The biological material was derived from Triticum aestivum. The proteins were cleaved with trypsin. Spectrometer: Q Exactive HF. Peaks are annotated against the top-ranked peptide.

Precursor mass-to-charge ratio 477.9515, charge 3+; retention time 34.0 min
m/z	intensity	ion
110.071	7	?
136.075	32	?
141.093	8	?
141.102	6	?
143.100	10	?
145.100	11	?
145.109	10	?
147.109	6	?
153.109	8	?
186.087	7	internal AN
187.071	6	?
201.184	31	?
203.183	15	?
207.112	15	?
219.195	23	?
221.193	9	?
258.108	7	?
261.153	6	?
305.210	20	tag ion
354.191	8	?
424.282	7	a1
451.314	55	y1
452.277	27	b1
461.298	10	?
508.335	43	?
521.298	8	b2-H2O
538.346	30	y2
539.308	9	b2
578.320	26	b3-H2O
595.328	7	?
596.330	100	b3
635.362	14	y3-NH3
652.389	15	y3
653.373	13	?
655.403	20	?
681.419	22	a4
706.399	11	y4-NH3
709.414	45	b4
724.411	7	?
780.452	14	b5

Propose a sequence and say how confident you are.
  (+304.21)-FSGLANSK(+304.21) - secure

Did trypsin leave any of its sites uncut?
Zero.